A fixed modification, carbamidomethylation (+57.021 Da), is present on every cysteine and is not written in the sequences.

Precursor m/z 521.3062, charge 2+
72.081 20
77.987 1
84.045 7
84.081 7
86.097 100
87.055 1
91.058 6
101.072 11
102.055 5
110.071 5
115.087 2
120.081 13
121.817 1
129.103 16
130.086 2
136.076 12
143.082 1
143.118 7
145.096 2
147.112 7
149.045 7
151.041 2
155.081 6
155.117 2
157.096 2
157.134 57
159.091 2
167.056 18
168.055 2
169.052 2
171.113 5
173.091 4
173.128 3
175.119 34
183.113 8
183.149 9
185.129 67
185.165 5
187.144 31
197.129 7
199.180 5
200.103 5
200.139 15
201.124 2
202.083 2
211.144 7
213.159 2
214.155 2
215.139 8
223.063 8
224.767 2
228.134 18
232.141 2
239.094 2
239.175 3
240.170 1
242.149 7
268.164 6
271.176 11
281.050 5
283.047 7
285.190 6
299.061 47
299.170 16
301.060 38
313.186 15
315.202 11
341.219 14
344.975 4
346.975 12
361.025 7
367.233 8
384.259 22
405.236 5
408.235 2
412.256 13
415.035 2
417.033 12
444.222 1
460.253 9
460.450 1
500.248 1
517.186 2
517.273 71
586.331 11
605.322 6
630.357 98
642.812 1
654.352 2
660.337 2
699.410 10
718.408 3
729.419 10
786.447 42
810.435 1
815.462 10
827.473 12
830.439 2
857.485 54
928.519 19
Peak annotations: y1 (175.119), y4 (460.253), y5 (517.273), y6 (630.357), y7 (729.419), y8 (786.447), y9 (857.485), y10 (928.519), b2 (185.129), b4 (313.186), b5 (412.256), y5-NH3 (500.248), a2 (157.134), a4 (285.190), a5 (384.259), internal AA-CO (115.087), internal GV-CO (129.103), internal AA (143.082), internal IG-CO (143.118), internal GV (157.096), internal IG (171.113), internal VI-CO (185.165), internal AAG (200.103), internal VI (213.159), internal AGV (228.134), internal AAGV (299.170), internal AGVI (341.219), imm. V (72.081), imm. L/I (86.097)
Candidate peptides:
1) LAAGVIGGLDR: 99%
Chemical formula: C45H80N14O14
Calculated mass: 1040.5978 Da
Precursor mass error: +0.0 ppm
Backbone bonds with an ion: 8 of 10
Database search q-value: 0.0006
Source protein: rRNA 2'-O-methyltransferase fibrillarin (BJF96_g9615, A0A2J8FH27)
Protein's organism: Verticillium dahliae
Precursor neutral mass: 1040.598 Da
Order not fixed by the main ion series: G8-D10

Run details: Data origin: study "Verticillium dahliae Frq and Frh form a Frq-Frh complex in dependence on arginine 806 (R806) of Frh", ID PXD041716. Taxon: Verticillium dahliae JR2. Conditions of this sample: strain: JR2; material: mycelium; medium: simulated xylem medium; time: 2 days; extract: GFP pull-down eluate. enzyme=trypsin. For these measurements the instrument was Q Exactive HF. Fragment peaks have been charge-reduced to 1+ wherever their charge could be determined.